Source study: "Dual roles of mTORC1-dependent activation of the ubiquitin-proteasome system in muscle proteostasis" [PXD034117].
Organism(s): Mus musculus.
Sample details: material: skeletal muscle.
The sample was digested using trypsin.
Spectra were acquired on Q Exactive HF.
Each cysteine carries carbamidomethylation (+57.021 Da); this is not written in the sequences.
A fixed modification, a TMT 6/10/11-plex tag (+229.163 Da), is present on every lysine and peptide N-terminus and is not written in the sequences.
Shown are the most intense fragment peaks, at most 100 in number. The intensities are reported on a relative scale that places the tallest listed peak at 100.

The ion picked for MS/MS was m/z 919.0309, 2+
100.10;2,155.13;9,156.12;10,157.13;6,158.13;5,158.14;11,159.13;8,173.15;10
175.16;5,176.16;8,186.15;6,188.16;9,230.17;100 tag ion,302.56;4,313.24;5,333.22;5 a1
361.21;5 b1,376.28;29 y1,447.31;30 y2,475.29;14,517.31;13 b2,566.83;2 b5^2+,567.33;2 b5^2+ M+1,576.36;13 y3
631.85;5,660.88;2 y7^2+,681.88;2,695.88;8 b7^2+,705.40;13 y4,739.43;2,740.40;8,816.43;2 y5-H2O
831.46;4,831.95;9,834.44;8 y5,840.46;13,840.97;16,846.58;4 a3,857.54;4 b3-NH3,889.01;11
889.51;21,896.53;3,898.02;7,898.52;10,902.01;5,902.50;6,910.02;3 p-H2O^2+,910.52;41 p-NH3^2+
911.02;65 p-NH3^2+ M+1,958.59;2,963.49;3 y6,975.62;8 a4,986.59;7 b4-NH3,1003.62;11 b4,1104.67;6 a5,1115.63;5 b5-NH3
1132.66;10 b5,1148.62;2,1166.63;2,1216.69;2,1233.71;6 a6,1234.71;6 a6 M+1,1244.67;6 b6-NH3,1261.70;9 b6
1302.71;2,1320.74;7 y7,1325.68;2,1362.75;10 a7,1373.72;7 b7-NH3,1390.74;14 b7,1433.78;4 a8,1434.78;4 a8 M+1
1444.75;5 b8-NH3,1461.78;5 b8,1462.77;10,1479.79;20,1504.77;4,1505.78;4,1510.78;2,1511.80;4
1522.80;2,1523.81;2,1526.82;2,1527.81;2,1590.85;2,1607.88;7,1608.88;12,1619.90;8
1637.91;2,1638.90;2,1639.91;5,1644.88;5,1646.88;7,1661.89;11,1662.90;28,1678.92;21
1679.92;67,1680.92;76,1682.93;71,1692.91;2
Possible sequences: {"MRKEEEEAK": "99%"}
Elemental formula: C70[13C]12H140N17[15N]3O24S | Calculated monoisotopic mass: 1836.0384 Da | Mass error: +4.8 ppm | Bond coverage: 8 of 8 | From protein: Troponin T, slow skeletal muscle (Tnnt1, O88346) | Location: 133-141 | Taxon: Mus musculus | Precursor neutral mass: 1836.047 Da